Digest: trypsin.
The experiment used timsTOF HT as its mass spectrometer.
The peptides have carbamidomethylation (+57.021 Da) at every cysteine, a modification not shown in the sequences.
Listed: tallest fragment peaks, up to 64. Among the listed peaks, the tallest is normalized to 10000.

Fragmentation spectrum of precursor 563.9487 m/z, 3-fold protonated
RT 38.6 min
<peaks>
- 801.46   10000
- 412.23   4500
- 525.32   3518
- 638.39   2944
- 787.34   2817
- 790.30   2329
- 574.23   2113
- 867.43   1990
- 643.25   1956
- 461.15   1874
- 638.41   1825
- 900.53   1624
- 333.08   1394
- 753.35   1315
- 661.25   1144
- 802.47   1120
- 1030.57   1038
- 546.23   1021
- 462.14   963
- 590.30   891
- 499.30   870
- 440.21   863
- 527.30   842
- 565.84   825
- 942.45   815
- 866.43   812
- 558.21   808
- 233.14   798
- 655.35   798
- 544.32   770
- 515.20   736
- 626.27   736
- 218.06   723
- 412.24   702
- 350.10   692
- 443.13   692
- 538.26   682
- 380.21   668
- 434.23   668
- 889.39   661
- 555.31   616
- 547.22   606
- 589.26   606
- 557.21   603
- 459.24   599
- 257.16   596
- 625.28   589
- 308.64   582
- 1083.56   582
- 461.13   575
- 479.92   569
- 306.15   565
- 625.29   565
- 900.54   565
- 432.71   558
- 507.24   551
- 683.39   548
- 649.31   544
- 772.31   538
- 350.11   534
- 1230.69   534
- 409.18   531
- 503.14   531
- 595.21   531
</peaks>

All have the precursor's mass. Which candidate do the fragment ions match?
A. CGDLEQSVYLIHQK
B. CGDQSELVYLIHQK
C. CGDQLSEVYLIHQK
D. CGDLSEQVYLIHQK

Final answer: C, CGDQLSEVYLIHQK.

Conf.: 99%
Fragment annotation: b2 = 218.06, y2-18 = 257.16, b3 = 333.08, y3 = 412.23, b4-18 = 443.13, b4 = 461.15, y4 = 525.32, internal-YLIH = 527.30, a5 = 546.23, b5-17 = 557.21, b5 = 574.23, y5 = 638.39, b6-18 = 643.25, b6 = 661.25, b7 = 790.30, y6 = 801.46, b8 = 889.39, y7 = 900.53